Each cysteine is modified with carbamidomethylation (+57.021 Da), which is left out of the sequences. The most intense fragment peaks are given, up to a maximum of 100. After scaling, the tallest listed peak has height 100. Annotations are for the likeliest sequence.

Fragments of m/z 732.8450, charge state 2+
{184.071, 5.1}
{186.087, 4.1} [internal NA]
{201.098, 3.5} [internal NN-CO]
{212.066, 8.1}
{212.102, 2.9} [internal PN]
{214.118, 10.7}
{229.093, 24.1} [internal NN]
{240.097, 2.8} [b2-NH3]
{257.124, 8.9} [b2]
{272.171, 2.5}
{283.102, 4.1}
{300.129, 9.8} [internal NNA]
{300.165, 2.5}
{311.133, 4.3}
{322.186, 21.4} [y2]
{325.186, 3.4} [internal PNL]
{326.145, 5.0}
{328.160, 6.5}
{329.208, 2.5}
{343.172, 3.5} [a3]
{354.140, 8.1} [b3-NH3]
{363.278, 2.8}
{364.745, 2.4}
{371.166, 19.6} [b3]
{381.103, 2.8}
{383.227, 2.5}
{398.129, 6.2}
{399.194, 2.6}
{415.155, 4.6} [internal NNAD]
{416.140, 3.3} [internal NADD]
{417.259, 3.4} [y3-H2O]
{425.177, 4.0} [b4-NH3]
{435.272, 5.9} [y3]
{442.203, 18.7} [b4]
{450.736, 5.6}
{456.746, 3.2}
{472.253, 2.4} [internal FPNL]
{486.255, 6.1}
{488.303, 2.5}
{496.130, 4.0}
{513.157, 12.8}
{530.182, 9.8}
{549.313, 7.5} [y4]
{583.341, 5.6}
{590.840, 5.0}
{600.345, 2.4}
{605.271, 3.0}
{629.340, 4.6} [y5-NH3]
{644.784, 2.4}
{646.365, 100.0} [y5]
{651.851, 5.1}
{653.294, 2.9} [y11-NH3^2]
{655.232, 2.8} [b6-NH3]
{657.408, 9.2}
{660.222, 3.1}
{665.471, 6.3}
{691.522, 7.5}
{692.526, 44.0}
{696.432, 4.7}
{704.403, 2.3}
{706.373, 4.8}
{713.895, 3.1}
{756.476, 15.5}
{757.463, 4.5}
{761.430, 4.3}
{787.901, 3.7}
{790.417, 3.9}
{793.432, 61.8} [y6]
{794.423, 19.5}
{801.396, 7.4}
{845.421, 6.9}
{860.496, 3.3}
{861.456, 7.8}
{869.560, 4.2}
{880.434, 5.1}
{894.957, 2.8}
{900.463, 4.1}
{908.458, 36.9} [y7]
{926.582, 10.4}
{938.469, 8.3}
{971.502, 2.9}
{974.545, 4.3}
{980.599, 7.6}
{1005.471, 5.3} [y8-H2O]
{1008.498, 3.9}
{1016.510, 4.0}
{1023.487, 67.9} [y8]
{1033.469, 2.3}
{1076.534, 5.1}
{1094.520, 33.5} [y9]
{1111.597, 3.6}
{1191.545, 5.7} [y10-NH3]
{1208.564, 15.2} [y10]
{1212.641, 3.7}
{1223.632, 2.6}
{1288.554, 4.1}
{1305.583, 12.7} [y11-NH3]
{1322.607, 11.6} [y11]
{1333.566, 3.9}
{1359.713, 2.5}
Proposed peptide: (carb)-VNNADDFPNLFR
Estimated probability: 0.99
Mass error: -2.7 ppm
Bonds covered: 10 of 11
Taxon: Homo sapiens

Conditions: The sample originates from Homo sapiens. Recorded for this sample: strain: BT-474; material: cultured breast cancer cells; extract: full proteome, hydrophilic strong anion exchange fractionation; fraction: 11. Cleaved with trypsin. The fragments were produced by HCD.